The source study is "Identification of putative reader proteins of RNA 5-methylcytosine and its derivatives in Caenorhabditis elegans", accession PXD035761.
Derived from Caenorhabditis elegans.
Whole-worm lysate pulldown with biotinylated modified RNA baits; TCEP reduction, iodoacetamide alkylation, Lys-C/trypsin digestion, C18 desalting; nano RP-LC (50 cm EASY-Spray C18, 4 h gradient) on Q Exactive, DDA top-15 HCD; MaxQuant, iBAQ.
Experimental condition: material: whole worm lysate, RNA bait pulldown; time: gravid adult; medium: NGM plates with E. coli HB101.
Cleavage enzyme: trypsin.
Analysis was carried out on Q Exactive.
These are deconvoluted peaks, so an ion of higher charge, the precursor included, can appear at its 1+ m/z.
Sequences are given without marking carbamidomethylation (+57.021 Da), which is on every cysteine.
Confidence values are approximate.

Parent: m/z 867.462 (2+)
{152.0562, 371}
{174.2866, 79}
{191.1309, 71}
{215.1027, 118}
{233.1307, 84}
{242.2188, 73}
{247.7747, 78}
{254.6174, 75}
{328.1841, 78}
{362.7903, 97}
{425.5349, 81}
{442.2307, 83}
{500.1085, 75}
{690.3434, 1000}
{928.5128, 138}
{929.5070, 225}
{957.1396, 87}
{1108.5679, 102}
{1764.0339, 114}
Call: DVLNLAGVYVPPSFDK, 90%
Mods: none; Chemical formula: C81H124N18O24; Matched intensity: 46%; Bonds covered: 5 of 15; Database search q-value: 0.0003; Protein: Tubulin polyglutamylase ttll-4 (ttll-4, Q09647); Residues: 459-474; Organism: Caenorhabditis elegans; Order not shown by the fragments: D1-V2, L5-A6, G7-V10, P11-K16
Fragment matches: 215.1027 b2; 328.1841 b3; 442.2307 b4; 690.3434 y6; 1108.5679 y10